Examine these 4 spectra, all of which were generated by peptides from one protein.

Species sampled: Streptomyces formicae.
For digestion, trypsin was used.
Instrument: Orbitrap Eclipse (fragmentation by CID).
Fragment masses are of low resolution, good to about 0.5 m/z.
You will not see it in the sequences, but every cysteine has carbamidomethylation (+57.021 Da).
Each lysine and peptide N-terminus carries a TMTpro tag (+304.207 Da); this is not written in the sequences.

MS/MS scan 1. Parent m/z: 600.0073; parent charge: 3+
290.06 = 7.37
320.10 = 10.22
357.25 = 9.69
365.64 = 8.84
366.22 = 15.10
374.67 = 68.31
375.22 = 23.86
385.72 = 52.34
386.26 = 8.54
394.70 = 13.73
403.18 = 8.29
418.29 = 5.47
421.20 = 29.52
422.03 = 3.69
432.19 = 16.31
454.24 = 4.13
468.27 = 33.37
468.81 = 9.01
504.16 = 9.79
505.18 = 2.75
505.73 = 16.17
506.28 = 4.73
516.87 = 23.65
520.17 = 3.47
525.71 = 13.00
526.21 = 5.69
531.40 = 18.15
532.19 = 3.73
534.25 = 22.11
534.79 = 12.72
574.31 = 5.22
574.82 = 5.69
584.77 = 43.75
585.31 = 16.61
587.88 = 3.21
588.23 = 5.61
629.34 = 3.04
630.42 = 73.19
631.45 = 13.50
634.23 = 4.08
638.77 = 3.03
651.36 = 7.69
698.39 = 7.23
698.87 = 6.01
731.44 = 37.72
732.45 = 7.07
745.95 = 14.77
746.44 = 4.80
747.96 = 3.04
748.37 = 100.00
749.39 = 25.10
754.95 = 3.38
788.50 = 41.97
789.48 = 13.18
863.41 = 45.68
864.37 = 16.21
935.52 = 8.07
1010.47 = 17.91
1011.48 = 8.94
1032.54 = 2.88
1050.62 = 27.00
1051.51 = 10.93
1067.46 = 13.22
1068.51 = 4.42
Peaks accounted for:
290.06 y2 +DR
403.18 y3 +L
504.16 y4 +T
651.36 y5 +F
748.37 y6 +P
374.67 y6++
863.41 y7 +D
432.19 y7++
1010.47 y8 +F
505.73 y8++
1067.46 y9 +G
534.25 y9++
584.77 y10++ +T
418.29 b1 +I
531.40 b2 +L
630.42 b3 +V
731.44 b4 +T
788.50 b5 +G
935.52 b6 +F
468.27 b6++
1050.62 b7 +D
574.31 b8++ +P
698.39 b10++ +FT
754.95 b11++ +L
365.64 y6-H2O++
1032.54 b7-H2O
516.87 b7-H2O++
745.95 b11-H2O++
505.18 y4 isotope
631.45 b3 isotope
732.45 b4 isotope
749.39 y6 isotope
789.48 b5 isotope
864.37 y7 isotope
1011.48 y8 isotope
1051.51 b7 isotope
1068.51 y9 isotope
Peptide call: ILVTGFDPFTLDR - 0.99

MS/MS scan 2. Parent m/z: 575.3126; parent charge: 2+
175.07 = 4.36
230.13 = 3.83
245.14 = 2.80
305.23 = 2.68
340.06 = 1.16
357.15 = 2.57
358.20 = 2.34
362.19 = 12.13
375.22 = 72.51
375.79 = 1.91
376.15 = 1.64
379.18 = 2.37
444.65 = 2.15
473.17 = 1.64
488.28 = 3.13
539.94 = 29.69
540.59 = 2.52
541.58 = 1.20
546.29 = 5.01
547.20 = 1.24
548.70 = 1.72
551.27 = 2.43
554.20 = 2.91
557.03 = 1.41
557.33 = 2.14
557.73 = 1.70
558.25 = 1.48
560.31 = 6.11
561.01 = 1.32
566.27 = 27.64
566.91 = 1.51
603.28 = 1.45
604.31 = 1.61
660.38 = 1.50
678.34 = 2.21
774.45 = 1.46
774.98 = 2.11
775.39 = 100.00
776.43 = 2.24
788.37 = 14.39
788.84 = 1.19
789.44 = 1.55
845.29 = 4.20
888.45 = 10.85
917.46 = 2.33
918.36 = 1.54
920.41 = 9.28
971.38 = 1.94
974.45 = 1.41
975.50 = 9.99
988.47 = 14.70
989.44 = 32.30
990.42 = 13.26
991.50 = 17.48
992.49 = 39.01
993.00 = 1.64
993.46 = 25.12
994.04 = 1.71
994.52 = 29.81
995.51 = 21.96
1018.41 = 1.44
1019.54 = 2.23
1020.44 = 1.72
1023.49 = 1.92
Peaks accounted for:
175.07 y1 +R
375.22 y3 +LS
788.37 y8
362.19 b1 +G
546.29 b3 +PS
660.38 b5 +GG
775.39 b6 +D
888.45 b7 +L
975.50 b8 +S
245.14 y2-NH3
357.15 y3-H2O
566.27 parent-H2O++
547.20 b3 isotope
776.43 b6 isotope
Peptide call: GPSGGDLSR - 0.99

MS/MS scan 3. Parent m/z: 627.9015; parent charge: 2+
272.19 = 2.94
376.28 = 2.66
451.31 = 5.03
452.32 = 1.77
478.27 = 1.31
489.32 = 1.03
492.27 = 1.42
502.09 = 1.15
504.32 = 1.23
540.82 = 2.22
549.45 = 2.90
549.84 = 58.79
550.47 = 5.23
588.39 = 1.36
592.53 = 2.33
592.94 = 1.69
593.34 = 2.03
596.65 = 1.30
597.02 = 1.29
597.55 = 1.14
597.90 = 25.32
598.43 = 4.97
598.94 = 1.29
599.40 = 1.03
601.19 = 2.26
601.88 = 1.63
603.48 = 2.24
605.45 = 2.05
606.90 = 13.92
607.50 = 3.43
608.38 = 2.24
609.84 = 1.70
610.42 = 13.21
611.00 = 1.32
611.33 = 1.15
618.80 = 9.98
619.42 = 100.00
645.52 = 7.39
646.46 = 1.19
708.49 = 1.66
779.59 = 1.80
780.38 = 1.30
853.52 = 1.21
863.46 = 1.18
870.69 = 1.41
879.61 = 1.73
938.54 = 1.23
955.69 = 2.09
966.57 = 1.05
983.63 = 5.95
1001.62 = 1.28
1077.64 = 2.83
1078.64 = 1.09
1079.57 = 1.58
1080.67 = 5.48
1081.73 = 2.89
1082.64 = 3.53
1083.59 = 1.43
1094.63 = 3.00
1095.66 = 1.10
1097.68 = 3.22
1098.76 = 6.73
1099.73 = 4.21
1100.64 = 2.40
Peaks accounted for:
272.19 y2 +PR
610.42 y5 +PQL
376.28 b1 +A
645.52 b3 +LR
983.63 b6 +PQL
1080.67 b7 +P
955.69 a6
618.80 parent-H2O++
646.46 b3 isotope
1081.73 b7 isotope
Peptide call: ALRPQLPR - 0.99

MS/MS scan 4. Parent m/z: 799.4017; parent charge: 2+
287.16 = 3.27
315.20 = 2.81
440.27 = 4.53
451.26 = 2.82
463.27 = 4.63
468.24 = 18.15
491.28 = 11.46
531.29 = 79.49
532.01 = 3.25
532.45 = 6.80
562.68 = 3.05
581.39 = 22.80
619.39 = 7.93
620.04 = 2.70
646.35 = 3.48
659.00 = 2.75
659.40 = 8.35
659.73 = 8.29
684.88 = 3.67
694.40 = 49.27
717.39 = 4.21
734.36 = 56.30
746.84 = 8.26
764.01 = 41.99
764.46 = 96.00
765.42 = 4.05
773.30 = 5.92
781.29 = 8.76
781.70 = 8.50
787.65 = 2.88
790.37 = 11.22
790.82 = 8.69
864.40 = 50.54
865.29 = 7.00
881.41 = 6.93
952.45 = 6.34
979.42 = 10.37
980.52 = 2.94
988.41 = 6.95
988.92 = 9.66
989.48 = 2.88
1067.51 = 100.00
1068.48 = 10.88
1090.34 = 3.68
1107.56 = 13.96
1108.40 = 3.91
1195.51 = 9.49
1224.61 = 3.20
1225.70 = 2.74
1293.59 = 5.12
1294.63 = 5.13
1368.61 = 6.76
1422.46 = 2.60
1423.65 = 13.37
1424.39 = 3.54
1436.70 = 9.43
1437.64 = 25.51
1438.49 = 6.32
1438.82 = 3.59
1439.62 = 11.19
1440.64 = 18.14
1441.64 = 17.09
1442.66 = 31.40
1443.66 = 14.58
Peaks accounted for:
531.29 y5
646.35 y6 +D
864.40 y8 +FA
979.42 y9 +D
1107.56 y10 +Q
491.28 b1 +W
619.39 b2 +Q
734.36 b3 +D
881.41 b4 +F
952.45 b5 +A
1067.51 b6 +D
1195.51 b8 +GA
1294.63 b9 +V
1423.65 b10 +E
287.16 y2-NH3
463.27 a1
790.37 parent-H2O++
865.29 y8 isotope
980.52 y9 isotope
1068.48 b6 isotope
1108.40 y10 isotope
Peptide call: WQDFADGAVER - 0.99

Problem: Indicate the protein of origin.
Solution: Putative secreted protein (KY5_2480, A0A291Q7H2).

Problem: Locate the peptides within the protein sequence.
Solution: GPSGGDLSR (97-105), ILVTGFDPFTLDR (166-178), WQDFADGAVER (216-226), ALRPQLPR (227-234).

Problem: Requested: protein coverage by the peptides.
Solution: 41 of 416 residues, which is 10%.